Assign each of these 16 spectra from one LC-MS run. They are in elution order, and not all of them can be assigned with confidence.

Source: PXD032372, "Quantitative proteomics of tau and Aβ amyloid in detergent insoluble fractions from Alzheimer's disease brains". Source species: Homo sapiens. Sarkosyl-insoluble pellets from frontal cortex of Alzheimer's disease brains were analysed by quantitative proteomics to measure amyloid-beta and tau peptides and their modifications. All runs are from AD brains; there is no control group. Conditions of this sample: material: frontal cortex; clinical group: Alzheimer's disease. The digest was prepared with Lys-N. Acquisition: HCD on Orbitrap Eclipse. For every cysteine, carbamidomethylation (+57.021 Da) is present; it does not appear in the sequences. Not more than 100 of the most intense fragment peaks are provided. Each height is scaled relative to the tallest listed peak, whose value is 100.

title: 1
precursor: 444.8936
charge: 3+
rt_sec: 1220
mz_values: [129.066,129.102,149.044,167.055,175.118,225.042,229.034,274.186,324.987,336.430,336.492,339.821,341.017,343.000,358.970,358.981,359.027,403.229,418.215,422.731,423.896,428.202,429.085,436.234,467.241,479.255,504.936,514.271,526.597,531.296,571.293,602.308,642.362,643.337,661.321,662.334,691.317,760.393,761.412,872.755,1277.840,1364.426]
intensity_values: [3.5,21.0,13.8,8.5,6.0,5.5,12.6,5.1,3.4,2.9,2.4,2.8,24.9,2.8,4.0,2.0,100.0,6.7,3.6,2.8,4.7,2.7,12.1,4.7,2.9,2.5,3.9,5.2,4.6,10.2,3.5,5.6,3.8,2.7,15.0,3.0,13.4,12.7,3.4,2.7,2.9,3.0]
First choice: KNLSAQCQEVR (0.90)
Chemical formula: C53H93N19O19S | Theoretical neutral mass: 1331.6616 Da | Matched intensity: 10% | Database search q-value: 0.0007 | Observed mass: 1331.659 Da
Ions assigned: 175.12 = y1 +R, 274.19 = y2 +V, 403.23 = y3 +E, 691.32 = y5 +CQ, 642.36 = b6

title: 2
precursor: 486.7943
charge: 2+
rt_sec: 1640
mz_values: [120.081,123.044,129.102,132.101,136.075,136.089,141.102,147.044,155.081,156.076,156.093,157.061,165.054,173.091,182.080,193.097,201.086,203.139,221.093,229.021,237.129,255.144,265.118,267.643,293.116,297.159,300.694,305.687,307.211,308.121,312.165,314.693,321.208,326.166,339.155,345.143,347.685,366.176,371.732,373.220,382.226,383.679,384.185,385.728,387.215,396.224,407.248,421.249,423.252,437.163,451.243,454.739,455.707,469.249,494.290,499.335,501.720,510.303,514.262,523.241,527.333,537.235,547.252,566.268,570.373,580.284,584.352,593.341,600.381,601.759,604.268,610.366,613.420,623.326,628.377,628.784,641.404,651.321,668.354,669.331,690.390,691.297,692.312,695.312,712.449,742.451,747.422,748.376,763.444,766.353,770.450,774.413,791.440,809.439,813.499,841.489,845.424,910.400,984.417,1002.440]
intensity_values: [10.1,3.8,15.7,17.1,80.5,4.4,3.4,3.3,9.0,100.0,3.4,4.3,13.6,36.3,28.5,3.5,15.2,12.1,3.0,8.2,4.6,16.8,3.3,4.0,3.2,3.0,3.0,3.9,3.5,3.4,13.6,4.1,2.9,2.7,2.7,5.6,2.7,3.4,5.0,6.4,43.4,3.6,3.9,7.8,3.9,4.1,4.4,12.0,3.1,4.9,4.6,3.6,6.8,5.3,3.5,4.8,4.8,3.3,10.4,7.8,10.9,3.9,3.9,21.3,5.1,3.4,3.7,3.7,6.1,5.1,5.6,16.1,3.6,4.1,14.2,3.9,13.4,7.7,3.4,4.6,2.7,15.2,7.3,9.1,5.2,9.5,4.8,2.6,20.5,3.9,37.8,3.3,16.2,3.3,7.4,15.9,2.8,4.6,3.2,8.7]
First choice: KRITAAEAL (0.90)
Chemical formula: C42H77N13O13 | Theoretical neutral mass: 971.5764 Da | Matched intensity: 15% | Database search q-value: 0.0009 | Observed mass: 971.574 Da
Ions assigned: 132.10 = y1 +L, 203.14 = y2 +A, 499.34 = b4, 570.37 = b5 +A, 641.40 = b6 +A, 321.21 = b6^2, 770.45 = b7 +E, 385.73 = b7^2, 841.49 = b8 +A, 421.25 = b8^2, 742.45 = a7

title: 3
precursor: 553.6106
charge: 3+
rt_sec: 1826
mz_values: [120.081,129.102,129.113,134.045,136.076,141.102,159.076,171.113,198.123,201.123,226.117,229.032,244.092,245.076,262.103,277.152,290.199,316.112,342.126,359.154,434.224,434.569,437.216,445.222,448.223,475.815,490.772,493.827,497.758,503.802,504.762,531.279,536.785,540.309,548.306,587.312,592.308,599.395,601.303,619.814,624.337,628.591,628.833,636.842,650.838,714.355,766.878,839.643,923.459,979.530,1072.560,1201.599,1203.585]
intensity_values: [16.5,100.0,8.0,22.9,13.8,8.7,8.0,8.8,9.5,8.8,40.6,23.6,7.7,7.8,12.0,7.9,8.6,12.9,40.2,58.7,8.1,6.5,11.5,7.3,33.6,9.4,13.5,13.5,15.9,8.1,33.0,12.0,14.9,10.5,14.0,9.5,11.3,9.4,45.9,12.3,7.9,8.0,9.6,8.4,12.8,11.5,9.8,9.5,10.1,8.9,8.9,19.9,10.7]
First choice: KKAALSASEGEEVPQD (0.90)
Chemical formula: C69H115N19O28 | Theoretical neutral mass: 1657.8159 Da | Matched intensity: 52% | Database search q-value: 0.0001 | Observed mass: 1657.810 Da
Ions assigned: 134.05 = y1 +D, 262.10 = y2 +Q, 359.15 = y3 +P, 129.10 = b2^2 +KK, 599.40 = b6, 1072.56 = b11, 536.79 = b11^2, 1201.60 = b12 +E, 601.30 = b12^2, 650.84 = b13^2 +V, 244.09 = y2-H2O, 245.08 = y2-NH3, 342.13 = y3-NH3, 592.31 = b12-H2O^2, 159.08 = internal SA, 198.12 = internal PQ-CO, 201.12 = internal LS, 226.12 = internal PQ, 316.11 = internal EGE

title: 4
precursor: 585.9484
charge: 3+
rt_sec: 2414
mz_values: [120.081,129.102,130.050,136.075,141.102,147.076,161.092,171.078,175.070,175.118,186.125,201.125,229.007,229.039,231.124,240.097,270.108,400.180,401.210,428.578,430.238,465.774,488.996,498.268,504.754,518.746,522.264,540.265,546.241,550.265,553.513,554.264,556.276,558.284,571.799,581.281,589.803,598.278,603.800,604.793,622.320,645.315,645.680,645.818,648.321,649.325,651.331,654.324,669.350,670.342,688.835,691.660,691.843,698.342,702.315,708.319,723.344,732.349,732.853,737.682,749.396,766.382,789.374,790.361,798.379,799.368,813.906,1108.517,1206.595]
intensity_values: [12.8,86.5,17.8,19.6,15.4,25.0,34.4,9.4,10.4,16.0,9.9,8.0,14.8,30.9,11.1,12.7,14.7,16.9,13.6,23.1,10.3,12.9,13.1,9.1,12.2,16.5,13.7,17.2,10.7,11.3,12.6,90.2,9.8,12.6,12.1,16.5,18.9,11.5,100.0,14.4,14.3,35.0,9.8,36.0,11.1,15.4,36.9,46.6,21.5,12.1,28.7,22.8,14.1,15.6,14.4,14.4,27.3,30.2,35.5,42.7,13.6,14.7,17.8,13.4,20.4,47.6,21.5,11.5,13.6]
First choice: KM[+15.9949]DENRFVAVTSSNAA (0.90)
Chemical formula: C72H118N22O27S | Theoretical neutral mass: 1754.8257 Da | Matched intensity: 35% | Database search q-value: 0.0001 | Observed mass: 1754.823 Da
Ions assigned: 161.09 = y2 +AA, 518.75 = b8^2, 554.26 = b9^2 +A, 1206.60 = b10 +V, 603.80 = b10^2, 654.32 = b11^2 +T, 798.38 = b14^2 +SSN, 645.32 = b11-H2O^2, 688.84 = b12-H2O^2, 732.35 = b13-H2O^2, 789.37 = b14-H2O^2, 120.08 = imm F, 645.82 = b11-H2O^2 13C, 732.85 = b13-H2O^2 13C

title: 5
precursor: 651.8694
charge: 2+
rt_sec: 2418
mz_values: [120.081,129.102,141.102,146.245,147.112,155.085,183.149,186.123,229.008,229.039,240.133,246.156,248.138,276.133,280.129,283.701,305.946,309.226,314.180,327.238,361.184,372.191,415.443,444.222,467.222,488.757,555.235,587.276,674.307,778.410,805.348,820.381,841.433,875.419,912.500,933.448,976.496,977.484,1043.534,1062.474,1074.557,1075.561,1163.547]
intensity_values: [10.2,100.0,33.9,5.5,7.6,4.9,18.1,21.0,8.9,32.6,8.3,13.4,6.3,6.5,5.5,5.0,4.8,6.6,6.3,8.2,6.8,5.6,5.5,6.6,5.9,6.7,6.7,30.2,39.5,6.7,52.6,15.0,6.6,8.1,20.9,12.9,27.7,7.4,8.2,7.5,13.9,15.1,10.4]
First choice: KVVPEM[+15.9949]TEILK (0.90)
Chemical formula: C58H103N13O18S | Theoretical neutral mass: 1301.7265 Da | Matched intensity: 31% | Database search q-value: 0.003 | Observed mass: 1301.724 Da
Ions assigned: 147.11 = y1 +K, 976.50 = y8, 488.76 = y8^2, 1075.56 = y9 +V, 327.24 = b3 +KVV, 1043.53 = b9, 129.10 = y1-H2O, 912.50 = y8-CH4SO, 309.23 = b3-H2O

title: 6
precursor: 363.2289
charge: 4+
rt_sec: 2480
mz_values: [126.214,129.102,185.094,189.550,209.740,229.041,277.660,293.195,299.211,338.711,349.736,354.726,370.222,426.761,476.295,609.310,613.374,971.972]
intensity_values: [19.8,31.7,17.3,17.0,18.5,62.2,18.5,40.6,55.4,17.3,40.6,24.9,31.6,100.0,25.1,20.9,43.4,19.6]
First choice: KIGVTVLSRIHAR (0.90)
Chemical formula: C64H116N22O16 | Theoretical neutral mass: 1448.8940 Da | Matched intensity: 35% | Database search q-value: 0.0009 | Observed mass: 1448.886 Da
Ions assigned: 370.22 = y6^2, 426.76 = y7^2 +L, 476.30 = y8^2 +V, 299.21 = b3 +KIG

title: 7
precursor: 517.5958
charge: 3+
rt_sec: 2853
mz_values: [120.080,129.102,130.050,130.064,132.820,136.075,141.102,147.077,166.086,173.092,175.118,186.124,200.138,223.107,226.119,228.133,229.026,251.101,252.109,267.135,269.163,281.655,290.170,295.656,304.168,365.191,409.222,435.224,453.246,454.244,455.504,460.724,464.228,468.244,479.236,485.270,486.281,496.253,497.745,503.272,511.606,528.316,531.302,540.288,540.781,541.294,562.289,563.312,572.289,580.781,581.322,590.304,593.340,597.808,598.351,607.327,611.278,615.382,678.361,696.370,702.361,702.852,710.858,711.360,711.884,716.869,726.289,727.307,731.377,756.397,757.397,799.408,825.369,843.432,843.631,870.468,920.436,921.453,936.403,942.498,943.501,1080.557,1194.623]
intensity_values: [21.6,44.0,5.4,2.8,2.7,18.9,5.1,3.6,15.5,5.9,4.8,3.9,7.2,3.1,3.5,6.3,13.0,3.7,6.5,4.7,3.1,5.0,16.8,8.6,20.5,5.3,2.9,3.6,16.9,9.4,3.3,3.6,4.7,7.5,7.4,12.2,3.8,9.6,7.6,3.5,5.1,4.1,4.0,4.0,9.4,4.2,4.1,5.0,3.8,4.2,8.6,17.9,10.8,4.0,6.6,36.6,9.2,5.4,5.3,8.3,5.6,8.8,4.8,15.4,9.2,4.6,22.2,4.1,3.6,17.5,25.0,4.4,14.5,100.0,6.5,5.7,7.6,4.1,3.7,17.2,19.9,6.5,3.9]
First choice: KELNIQVDDSYAR (0.90)
Chemical formula: C66H107N19O24 | Theoretical neutral mass: 1549.7736 Da | Matched intensity: 13% | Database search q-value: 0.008 | Observed mass: 1549.766 Da
Ions assigned: 175.12 = y1 +R, 409.22 = y3 +YA, 496.25 = y4 +S, 611.28 = y5 +D, 825.37 = y7 +VD, 485.27 = b4, 598.35 = b5 +I, 936.40 = y8-NH3, 702.85 = y12-H2O^2, 468.24 = b4-NH3, 581.32 = b5-NH3, 136.08 = imm Y
Probably mixed in: KNLNHVSYGRLTF/3 at m/z 516.94, with 166.09 = y1, 267.14 = y2, 593.34 = y5, 607.33 = b5, 756.40 = y6, 843.43 = y7, 942.50 = y8

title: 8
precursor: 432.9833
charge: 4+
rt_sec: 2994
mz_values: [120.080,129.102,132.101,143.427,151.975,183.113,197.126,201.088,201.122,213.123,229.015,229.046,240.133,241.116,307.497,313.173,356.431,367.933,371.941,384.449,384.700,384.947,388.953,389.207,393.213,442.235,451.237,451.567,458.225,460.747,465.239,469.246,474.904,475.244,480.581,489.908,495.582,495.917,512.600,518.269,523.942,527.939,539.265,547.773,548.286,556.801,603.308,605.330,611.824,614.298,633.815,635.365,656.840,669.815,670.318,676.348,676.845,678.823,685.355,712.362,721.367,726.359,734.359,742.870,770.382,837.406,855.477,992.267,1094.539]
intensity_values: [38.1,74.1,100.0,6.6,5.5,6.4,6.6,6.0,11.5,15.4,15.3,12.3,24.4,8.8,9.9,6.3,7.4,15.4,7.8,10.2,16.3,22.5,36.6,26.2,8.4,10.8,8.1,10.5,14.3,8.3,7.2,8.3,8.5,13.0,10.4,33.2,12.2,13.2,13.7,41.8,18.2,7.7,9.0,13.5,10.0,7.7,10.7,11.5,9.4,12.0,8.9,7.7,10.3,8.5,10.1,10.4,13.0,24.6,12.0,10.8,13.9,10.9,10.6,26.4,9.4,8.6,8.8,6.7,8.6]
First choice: KEAEKELHEKFDLL (0.99)
Chemical formula: C78H125N19O25 | Theoretical neutral mass: 1727.9094 Da | Matched intensity: 35% | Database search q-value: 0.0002 | Observed mass: 1727.904 Da
Ions assigned: 132.10 = y1 +L, 635.37 = y5, 451.24 = y7^2 +HE, 458.23 = b4, 1094.54 = b9, 547.77 = b9^2, 611.82 = b10^2 +K, 685.36 = b11^2 +F, 742.87 = b12^2 +D, 495.58 = b12^3, 442.24 = y7-H2O^2, 240.13 = b2-H2O, 241.12 = b2-NH3, 539.27 = b9-NH3^2, 603.31 = b10-NH3^2, 676.35 = b11-H2O^2, 676.85 = b11-NH3^2, 734.36 = b12-NH3^2, 120.08 = imm F, 495.92 = b12^3 13C

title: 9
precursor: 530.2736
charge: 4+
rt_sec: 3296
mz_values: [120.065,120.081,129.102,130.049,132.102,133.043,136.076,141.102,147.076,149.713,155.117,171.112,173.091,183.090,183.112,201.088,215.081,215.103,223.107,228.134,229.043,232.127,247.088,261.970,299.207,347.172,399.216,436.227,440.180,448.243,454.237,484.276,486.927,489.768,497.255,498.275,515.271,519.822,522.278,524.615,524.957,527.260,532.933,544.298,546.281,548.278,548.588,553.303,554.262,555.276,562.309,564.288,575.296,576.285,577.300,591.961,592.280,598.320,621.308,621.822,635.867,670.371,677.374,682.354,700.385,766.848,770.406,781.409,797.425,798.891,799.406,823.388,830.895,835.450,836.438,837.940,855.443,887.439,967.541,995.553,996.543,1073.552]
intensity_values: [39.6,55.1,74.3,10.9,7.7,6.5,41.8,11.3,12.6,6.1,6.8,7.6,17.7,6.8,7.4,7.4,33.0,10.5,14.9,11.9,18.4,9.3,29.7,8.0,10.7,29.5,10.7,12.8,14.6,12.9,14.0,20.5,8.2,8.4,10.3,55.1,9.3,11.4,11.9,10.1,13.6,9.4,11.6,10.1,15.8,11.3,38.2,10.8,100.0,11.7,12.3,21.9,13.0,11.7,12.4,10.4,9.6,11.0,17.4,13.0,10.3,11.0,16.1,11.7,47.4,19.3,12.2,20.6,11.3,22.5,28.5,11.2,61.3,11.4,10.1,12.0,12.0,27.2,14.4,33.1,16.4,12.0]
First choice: KSEM[+15.9949]ARHLREYQDLLNV (0.90)
Chemical formula: C90H148N28O29S | Theoretical neutral mass: 2117.0688 Da | Matched intensity: 19% | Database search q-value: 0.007 | Observed mass: 2117.065 Da
Ions assigned: 232.13 = y2 +NV, 575.30 = y9^2, 173.09 = b3^2 +KSE, 830.90 = b13^2, 554.26 = b13^3, 887.44 = b14^2 +L, 591.96 = b14^3, 215.10 = y2-NH3, 136.08 = imm Y

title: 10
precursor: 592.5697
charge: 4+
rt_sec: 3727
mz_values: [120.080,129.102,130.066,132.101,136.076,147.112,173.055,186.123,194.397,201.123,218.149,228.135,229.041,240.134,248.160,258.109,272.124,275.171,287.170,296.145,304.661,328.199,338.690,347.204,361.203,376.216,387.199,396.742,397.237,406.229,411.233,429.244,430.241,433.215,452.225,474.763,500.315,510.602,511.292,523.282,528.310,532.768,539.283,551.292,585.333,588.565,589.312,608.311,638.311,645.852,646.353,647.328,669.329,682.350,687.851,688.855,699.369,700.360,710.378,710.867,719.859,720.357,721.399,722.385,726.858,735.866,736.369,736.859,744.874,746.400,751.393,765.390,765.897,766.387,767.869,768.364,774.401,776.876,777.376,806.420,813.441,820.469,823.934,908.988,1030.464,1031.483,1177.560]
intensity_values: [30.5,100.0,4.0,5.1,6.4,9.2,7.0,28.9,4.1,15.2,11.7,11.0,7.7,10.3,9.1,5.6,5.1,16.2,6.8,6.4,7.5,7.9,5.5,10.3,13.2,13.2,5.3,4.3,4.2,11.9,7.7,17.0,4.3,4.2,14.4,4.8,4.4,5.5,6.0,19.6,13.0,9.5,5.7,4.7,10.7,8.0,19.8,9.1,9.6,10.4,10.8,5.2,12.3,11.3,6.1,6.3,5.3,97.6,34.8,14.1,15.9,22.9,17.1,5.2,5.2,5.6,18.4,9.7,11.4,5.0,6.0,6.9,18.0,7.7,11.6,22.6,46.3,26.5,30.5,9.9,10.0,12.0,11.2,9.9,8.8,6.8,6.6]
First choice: KEGHVGLVQELLGRGSSVDSATK (0.99)
Chemical formula: C100H171N31O35 | Theoretical neutral mass: 2366.2554 Da | Matched intensity: 37% | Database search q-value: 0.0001 | Observed mass: 2366.250 Da
Ions assigned: 147.11 = y1 +K, 248.16 = y2 +T, 406.23 = y4 +SA, 532.77 = y11^2, 589.31 = y12^2 +L, 645.85 = y13^2 +L, 710.38 = y14^2 +E, 774.40 = y15^2 +Q, 823.93 = y16^2 +V, 908.99 = y18^2 +GL, 452.23 = b4, 551.29 = b5 +V, 608.31 = b6 +G, 304.66 = b6^2, 721.40 = b7 +L, 361.20 = b7^2, 820.47 = b8 +V, 474.76 = b9^2 +Q, 539.28 = b10^2 +E, 129.10 = y1-H2O, 765.39 = y15-H2O^2, 765.90 = y15-NH3^2, 240.13 = b2-H2O, 296.15 = b6-NH3^2, 287.17 = a3, 646.35 = y13^2 13C

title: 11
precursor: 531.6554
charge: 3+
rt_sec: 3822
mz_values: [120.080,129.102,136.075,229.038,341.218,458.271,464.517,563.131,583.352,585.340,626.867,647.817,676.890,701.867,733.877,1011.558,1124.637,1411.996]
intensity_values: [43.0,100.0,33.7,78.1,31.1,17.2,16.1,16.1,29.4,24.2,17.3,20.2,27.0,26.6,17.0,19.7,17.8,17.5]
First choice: KLWIIEARELPPK (0.60)
Observed mass: 1591.944 Da
Ions assigned: 341.22 = y3 +PPK, 583.35 = y5 +EL, 626.87 = b10^2, 129.10 = y1-H2O

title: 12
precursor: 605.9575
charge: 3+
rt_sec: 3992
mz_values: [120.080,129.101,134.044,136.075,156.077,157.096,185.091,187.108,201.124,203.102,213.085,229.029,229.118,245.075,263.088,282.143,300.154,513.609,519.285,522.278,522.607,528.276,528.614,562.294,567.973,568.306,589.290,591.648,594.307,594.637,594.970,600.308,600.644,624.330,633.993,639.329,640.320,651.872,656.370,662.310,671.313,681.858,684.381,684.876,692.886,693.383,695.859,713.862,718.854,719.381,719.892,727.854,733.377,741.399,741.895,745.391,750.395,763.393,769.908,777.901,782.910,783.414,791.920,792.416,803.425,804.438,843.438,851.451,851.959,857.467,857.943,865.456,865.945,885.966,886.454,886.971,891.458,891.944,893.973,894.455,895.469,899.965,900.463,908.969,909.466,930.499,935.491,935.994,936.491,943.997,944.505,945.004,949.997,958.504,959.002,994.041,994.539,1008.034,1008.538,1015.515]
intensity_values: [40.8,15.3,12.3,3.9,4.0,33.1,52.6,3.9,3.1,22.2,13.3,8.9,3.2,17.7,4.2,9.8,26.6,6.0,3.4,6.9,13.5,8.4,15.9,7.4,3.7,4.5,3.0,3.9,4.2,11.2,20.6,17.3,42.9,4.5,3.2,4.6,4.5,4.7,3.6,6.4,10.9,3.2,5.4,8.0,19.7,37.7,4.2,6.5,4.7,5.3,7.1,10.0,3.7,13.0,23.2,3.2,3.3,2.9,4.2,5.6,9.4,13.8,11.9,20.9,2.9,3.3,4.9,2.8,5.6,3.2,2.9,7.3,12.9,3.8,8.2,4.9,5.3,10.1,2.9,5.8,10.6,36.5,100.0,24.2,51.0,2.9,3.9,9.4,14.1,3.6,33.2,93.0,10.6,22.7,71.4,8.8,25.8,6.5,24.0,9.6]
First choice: KM[+15.9949]VEGFFDRGASIVED (0.90)
Chemical formula: C79H122N20O27S | Theoretical neutral mass: 1814.8509 Da | Matched intensity: 8% | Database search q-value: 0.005 | Observed mass: 1814.851 Da
Ions assigned: 134.04 = y1 +D, 263.09 = y2 +E, 671.31 = b12^2, 727.85 = b13^2 +I, 245.08 = y2-H2O, 662.31 = b12-H2O^2, 718.85 = b13-H2O^2, 120.08 = imm F

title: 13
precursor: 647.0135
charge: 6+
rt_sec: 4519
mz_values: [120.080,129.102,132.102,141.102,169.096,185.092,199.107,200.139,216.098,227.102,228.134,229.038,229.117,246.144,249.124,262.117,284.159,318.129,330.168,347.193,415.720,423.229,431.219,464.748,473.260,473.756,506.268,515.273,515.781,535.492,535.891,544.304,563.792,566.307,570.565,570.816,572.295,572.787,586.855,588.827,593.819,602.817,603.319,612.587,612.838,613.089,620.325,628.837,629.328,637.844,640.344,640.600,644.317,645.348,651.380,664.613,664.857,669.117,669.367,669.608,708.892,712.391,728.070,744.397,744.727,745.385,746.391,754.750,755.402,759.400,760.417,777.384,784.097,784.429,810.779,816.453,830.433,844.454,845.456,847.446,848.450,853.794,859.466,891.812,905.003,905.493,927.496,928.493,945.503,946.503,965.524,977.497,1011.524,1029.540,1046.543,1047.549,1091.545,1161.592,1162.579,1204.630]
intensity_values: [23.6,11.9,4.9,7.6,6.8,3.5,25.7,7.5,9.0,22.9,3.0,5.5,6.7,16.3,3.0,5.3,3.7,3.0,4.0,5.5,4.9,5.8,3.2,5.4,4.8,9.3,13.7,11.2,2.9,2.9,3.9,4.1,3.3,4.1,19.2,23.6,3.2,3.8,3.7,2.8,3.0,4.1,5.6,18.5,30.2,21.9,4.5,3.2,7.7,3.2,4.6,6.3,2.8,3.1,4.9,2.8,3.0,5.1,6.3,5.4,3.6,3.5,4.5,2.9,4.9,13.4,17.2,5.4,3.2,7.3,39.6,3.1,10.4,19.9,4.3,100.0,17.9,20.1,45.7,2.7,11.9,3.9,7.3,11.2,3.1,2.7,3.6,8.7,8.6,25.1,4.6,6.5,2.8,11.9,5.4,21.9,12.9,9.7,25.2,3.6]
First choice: KSQSLTNAFNLPEPAPPRPSLSQDEVKAETIRSLR (0.90)
Chemical formula: C168H278N50O55 | Theoretical neutral mass: 3876.0494 Da | Matched intensity: 23% | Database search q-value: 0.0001 | Observed mass: 3876.037 Da
Ions assigned: 586.86 = y10^2, 651.38 = y11^2 +E, 708.89 = y12^2 +D, 728.07 = y19^3, 760.42 = y20^3 +P, 784.10 = y21^3 +A, 859.47 = y23^3 +EP, 891.81 = y24^3 +P, 431.22 = b4, 544.30 = b5 +L, 645.35 = b6 +T, 759.40 = b7 +N, 830.43 = b8 +A, 415.72 = b8^2, 977.50 = b9 +F, 1091.55 = b10 +N, 1204.63 = b11 +L, 602.82 = b11^2, 199.11 = b2-NH3, 593.82 = b11-H2O^2, 120.08 = imm F, 603.32 = b11^2 13C, 784.43 = y21^3 13C
Probably mixed in: KGPFTDVVTTNL/2 at m/z 646.35, with 132.10 = y1, 246.14 = y2, 347.19 = y3, 745.39 = b7, 844.45 = b8, 945.50 = b9, 1046.54 = b10

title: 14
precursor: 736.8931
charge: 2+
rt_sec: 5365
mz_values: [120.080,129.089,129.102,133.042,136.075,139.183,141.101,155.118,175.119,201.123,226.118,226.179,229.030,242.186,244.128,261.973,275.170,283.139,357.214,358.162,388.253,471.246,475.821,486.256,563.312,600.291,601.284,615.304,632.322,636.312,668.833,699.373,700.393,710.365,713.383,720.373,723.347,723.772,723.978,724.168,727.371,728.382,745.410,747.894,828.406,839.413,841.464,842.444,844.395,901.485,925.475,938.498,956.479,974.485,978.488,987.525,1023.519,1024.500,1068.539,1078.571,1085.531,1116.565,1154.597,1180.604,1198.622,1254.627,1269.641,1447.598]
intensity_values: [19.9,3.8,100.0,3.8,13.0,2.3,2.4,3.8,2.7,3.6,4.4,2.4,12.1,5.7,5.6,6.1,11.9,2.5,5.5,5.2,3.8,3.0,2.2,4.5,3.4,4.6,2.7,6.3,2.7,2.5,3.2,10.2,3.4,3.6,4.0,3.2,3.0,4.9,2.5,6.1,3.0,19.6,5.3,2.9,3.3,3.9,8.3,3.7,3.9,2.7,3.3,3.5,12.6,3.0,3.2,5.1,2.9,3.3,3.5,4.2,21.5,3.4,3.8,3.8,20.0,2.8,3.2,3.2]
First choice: KDIEEIIDELKAG (0.99)
Chemical formula: C64H109N15O24 | Theoretical neutral mass: 1471.7770 Da | Matched intensity: 37% | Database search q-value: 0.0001 | Observed mass: 1471.772 Da
Ions assigned: 275.17 = y3 +KAG, 388.25 = y4 +L, 632.32 = y6 +DE, 745.41 = y7 +I, 987.53 = y9 +EI, 1116.57 = y10 +E, 244.13 = b2 +KD, 357.21 = b3 +I, 486.26 = b4 +E, 615.30 = b5 +E, 728.38 = b6 +I, 841.46 = b7 +I, 956.48 = b8 +D, 1085.53 = b9 +E, 1198.62 = b10 +L, 699.37 = b12^2 +KA, 226.12 = b2-H2O, 710.37 = b6-H2O, 938.50 = b8-H2O, 1180.60 = b10-H2O, 358.16 = internal DIE, 471.25 = internal EIID

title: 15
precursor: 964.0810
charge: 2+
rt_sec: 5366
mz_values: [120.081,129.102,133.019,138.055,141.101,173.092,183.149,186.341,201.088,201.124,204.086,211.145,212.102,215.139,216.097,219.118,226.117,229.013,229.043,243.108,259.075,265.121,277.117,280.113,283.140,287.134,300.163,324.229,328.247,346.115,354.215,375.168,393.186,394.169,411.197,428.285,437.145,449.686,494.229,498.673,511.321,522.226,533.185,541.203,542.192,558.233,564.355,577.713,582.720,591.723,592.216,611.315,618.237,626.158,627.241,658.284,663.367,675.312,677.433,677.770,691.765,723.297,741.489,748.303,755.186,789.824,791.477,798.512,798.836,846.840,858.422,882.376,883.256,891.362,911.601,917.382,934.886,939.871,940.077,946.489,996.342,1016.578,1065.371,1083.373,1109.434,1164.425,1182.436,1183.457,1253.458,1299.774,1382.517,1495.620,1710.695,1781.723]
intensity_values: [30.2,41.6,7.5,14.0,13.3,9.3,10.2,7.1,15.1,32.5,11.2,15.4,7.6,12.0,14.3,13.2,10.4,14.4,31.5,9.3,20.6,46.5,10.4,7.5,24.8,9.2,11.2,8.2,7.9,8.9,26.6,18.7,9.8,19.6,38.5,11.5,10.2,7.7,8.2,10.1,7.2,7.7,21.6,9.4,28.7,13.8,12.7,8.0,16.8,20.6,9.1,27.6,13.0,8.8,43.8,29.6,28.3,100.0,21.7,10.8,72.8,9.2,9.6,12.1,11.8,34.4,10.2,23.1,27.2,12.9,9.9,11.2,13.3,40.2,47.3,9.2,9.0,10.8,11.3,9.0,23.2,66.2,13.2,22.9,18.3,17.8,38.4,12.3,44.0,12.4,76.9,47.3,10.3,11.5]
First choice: KSLVTVLGIPQKPIITGY (0.90)
Chemical formula: C91H155N21O24 | Theoretical neutral mass: 1926.1554 Da | Matched intensity: 11% | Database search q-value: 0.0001 | Observed mass: 1926.147 Da
Ions assigned: 663.37 = y6, 791.48 = y7 +K, 1016.58 = y9 +PQ, 1299.77 = y12 +LGI, 428.29 = b4, 741.49 = b7 +TVL, 798.51 = b8 +G, 911.60 = b9 +I, 511.32 = b5-H2O

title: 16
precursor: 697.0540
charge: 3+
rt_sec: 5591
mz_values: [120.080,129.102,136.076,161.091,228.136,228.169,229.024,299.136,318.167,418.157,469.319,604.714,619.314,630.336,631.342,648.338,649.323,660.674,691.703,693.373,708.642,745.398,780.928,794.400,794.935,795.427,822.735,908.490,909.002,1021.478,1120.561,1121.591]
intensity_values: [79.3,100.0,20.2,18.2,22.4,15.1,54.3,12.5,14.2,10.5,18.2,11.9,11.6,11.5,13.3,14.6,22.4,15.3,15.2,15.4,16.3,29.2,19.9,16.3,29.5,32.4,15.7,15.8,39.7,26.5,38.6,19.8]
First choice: KSFTAEEDIVKLQVINLAA (0.90)
Chemical formula: C94H157N23O30 | Theoretical neutral mass: 2088.1467 Da | Matched intensity: 30% | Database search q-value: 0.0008 | Observed mass: 2088.140 Da
Ions assigned: 161.09 = y2 +AA, 1021.48 = b9, 1120.56 = b10 +V, 745.40 = b13^2 +KLQ, 794.94 = b14^2 +V, 908.49 = b16^2 +IN, 120.08 = imm F